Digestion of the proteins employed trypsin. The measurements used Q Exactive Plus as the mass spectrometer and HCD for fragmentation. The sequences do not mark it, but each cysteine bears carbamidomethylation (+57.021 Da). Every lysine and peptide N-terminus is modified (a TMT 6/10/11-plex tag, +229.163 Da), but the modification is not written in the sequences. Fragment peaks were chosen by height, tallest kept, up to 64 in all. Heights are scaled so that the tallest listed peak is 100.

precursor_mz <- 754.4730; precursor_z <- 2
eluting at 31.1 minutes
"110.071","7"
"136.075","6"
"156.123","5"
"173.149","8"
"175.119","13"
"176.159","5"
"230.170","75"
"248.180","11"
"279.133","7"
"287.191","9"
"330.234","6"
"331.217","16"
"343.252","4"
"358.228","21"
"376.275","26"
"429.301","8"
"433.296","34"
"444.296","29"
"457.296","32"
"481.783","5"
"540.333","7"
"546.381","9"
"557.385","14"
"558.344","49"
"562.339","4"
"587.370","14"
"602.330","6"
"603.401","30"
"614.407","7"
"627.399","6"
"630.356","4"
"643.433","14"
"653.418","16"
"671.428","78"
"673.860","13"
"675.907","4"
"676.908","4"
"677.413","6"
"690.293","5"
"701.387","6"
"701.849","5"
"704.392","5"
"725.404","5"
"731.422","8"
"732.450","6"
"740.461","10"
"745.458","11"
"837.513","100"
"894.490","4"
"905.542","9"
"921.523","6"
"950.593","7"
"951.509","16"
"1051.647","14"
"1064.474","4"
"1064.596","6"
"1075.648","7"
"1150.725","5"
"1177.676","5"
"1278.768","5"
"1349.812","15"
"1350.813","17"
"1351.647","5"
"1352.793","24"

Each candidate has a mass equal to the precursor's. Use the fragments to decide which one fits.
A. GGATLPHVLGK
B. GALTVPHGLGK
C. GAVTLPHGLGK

Answer: C (GAVTLPHGLGK).

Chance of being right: 99%
Assignments:
110.071: imm(H)
230.170: cleaved tag
287.191: b1
330.234: a2
358.228: b2
376.275: y1
429.301: a3
433.296: y2
457.296: b3
481.783: b8^2
540.333: b4-18
546.381: y3
558.344: b4
603.401: y4
643.433: a5
653.418: b5-18
671.428: b5
740.461: y5
745.458: prec-18^2
837.513: y6
905.542: b7
950.593: y7
1051.647: y8
1075.648: b9